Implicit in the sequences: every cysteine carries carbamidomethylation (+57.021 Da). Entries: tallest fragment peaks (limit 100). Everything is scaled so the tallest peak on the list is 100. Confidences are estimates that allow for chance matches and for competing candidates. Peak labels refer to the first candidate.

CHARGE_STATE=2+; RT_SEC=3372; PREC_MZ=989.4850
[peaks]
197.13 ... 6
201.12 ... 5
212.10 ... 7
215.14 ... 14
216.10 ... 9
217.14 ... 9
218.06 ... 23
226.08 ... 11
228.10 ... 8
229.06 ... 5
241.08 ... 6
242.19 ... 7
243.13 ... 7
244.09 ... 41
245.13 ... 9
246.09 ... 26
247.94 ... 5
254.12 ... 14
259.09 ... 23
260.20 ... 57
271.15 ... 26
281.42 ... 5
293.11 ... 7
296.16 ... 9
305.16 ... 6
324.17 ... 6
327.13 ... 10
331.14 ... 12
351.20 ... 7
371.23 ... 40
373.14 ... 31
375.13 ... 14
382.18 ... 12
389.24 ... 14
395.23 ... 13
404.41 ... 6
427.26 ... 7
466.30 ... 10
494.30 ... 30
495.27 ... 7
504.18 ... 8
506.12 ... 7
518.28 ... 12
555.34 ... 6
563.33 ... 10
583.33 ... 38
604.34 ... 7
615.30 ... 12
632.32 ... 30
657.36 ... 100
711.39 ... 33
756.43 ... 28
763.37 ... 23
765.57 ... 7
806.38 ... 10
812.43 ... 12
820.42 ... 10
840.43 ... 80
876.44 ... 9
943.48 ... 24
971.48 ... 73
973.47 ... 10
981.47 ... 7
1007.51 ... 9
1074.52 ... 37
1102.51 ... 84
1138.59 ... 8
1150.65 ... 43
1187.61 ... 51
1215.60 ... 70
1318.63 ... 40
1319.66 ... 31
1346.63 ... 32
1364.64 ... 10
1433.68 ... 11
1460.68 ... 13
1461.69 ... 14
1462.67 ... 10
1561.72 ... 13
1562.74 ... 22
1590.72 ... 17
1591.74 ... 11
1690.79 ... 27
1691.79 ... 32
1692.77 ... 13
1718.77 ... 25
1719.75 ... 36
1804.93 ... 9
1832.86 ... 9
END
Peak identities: 260.20 y2 +LK; 389.24 y3 +E; 518.28 y4 +E; 632.32 y5 +N; 763.37 y6 +M; 876.44 y7 +L; 271.15 b2 +NR; 583.33 b5 +QLA; 711.39 b6 +Q; 840.43 b7 +E; 971.48 b8 +M; 1102.51 b9 +M; 1215.60 b10 +L; 1346.63 b11 +M; 1460.68 b12 +N; 1718.77 b14 +EE; 371.23 y3-H2O; 615.30 y5-NH3; 1561.72 y13-H2O; 1562.74 y13-NH3; 1690.79 y14-NH3; 254.12 b2-NH3; 382.18 b3-NH3; 495.27 b4-NH3; 812.43 a7; 943.48 a8; 1074.52 a9; 1187.61 a10; 1318.63 a11; 215.14 int(EL-CO); 216.10 int(NE-CO); 217.14 int(ML-CO); 226.08 int(NE-H2O); 241.08 int(EE-H2O); 243.13 int(EL); 244.09 int(NE); 245.13 int(ML); 246.09 int(MN); 259.09 int(EE); 373.14 int(NEE); 375.13 int(MNE); 504.18 int(MNEE); 1461.69 b12 M+1; 1691.79 y14-NH3 M+1
Peptide call: NRQLAQEMMLMNEELK
Confidence: 99%
Modifications: none; Elemental formula: C81H140N24O27S3; Precursor mass error: +3.7 ppm; Intensity explained: 66%; Bond coverage: 11 of 15; Taxon: Leishmania mexicana; Order not shown by the fragments: N1-R2, Q3-A5, L15-K16

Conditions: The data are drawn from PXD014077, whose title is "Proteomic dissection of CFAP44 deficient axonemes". Organism(s): Leishmania mexicana MHOM/GT/2001/U1103. Sample details: strain: MHOM/GT/2001/U1103 Cas9 T7; material: flagellar skeletons (axonemes) of promastigotes; genotype: parental (Cas9 T7); extract: detergent- and salt-insoluble flagellar skeleton fraction. Protease for the digest: trypsin. Instrument used: Q Exactive. Fragmentation used: HCD.